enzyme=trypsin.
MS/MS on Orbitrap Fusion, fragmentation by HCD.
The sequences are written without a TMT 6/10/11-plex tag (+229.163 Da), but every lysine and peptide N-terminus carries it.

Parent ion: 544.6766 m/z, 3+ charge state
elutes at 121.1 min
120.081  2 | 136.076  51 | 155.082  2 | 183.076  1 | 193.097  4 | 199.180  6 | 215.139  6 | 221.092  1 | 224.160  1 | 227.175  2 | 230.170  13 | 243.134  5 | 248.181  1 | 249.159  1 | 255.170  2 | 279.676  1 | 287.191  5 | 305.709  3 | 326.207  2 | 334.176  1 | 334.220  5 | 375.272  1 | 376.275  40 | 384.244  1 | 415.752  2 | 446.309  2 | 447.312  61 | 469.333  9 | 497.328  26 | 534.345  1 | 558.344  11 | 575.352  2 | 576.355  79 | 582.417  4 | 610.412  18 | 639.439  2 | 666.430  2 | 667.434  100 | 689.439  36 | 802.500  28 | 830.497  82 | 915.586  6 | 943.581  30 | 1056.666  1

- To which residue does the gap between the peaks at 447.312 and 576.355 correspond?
  Observed difference: 129.043. Matching residue: glutamate (E). Residue mass: 129.043.

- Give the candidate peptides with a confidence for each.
  GPILGYLIEAK
Assignment confidence: confident

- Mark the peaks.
  376.275 y1 | 447.312 y2 | 224.160 y2++ | 576.355 y3 | 689.439 y4 | 287.191 b1 | 384.244 b2 | 497.328 b3 | 610.412 b4 | 667.434 b5 | 830.497 b6 | 943.581 b7 | 1056.666 b8 | 558.344 y3-H2O | 279.676 y3-H2O++ | 469.333 a3 | 582.417 a4 | 639.439 a5 | 802.500 a6 | 915.586 a7 | 193.097 int(GY-CO) | 199.180 int(IL-CO) | 215.139 int(IE-CO) | 221.092 int(GY) | 227.175 int(IL) | 243.134 int(IE) | 334.176 int(LGY) | 136.076 Imm-Y | 230.170 intact tag